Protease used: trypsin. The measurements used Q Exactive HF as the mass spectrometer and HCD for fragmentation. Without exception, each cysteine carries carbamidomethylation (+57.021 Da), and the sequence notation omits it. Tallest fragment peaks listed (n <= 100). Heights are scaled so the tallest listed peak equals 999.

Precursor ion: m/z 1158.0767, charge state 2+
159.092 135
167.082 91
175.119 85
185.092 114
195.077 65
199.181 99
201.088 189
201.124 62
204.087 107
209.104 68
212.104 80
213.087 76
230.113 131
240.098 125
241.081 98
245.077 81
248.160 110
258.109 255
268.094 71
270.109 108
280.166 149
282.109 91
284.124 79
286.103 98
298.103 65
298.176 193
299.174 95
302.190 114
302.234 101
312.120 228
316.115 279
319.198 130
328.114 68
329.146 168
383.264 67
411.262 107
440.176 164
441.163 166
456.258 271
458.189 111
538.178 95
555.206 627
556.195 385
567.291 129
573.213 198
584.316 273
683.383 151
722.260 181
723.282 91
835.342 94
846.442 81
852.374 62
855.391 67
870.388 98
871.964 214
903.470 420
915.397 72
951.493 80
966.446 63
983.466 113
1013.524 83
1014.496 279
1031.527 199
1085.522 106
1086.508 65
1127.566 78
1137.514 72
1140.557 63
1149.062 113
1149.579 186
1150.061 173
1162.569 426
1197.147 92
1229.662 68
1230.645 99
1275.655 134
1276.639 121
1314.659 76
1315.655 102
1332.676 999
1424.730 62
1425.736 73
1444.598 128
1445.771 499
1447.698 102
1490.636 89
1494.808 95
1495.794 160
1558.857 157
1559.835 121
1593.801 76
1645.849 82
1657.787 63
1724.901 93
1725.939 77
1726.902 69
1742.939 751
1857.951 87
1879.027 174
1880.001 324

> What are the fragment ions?
- internal-PS-18, 167.08
- internal-PS, 185.09
- internal-EA, 201.09
- internal-SL, 201.12
- internal-HA, 209.10
- internal-DP, 213.09
- a2, 230.11
- b2-18, 240.10
- b2-17, 241.08
- internal-ED, 245.08
- y2, 248.16
- b2, 258.11
- internal-PSL-18, 280.17
- internal-AED-18, 298.10
- internal-PSL, 298.18
- b3-17, 312.12
- internal-AED, 316.12
- y3, 319.20
- b3, 329.15
- internal-PSLL, 411.26
- b4-18, 440.18
- b4-17, 441.16
- y4, 456.26
- b4, 458.19
- b5-18, 555.21
- b5-17, 556.20
- y5-17, 567.29
- b5, 573.21
- y5, 584.32
- y6, 683.38
- y7, 846.44
- b8-18, 852.37
- b8, 870.39
- y16^2, 871.96
- y8, 903.47
- b9-17, 966.45
- b9, 983.47
- y9-18, 1013.52
- y9-17, 1014.50
- y9, 1031.53
- y20-17^2, 1085.52
- parent-18^2, 1149.06
- y10, 1162.57
- y11, 1275.66
- y12-18, 1314.66
- y12-17, 1315.66
- y12, 1332.68
- y13, 1445.77
- y14, 1558.86
- y16-18, 1724.90
- y16, 1742.94
- y17, 1857.95

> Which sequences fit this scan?
QEAEDPSLLGLMQGYVQHATK
Confidence in the match: almost certain, 99%

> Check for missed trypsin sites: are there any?
Zero missed sites.

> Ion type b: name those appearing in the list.
b2, b3, b4, b5, b8 and b9.

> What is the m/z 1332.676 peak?
For m/z 1332.676, the assignment is y12: the last 12 residues (GLMQGYVQHATK), charge 1+.

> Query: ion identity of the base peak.
The ion y12 gives the peak at m/z 1332.676; it corresponds to the last 12 residues (GLMQGYVQHATK), charge 1+.